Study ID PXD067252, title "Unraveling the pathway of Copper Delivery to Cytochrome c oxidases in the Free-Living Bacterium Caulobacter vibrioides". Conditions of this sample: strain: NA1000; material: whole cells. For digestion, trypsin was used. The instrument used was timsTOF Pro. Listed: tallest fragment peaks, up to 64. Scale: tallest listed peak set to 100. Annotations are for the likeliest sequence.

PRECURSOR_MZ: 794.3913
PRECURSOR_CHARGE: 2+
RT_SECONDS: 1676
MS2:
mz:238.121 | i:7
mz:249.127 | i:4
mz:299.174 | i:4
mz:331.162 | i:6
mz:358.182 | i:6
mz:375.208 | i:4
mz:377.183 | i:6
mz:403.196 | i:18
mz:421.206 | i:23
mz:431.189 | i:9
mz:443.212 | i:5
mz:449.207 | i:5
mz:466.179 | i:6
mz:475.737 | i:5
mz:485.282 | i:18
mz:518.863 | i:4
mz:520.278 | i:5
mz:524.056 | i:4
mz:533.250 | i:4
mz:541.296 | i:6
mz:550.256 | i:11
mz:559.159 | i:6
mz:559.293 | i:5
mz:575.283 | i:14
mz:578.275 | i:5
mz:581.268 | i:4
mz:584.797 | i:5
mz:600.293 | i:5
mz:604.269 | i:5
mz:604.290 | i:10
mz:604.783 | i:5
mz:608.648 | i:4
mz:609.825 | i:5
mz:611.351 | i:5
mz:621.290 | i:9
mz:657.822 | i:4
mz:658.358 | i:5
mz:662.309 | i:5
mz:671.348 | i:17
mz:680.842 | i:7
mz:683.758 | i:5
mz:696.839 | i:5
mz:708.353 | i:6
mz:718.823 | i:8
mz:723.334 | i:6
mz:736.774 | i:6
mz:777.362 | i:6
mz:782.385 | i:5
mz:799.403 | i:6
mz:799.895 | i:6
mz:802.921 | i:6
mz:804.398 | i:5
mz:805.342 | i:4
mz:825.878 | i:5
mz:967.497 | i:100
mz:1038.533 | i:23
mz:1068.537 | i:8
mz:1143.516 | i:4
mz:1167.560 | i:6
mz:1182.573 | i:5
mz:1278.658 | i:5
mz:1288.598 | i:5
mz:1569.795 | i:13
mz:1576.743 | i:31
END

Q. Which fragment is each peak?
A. 485.282 is y5, 671.348 is y7, 799.403 is y8, 967.497 is y10, 1038.533 is y11, 1167.560 is y12, 657.822 is y13^2, 708.353 is y14^2, 421.206 is b4, 550.256 is b5, 621.290 is b6, 782.385 is y8-NH3, 475.737 is y10-NH3^2, 575.283 is y12-H2O^2, 403.196 is b4-H2O, 449.207 is internal-ATFE

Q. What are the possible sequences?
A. TATFEAPAQADPAAAR [99%]

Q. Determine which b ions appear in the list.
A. b4, b5 and b6.

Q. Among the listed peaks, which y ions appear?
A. y5, y7, y8, y10, y11, y12, y13 and y14.

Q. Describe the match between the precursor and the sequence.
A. The theoretical value, m/z 794.3917, yields a relative error of -0.5 ppm.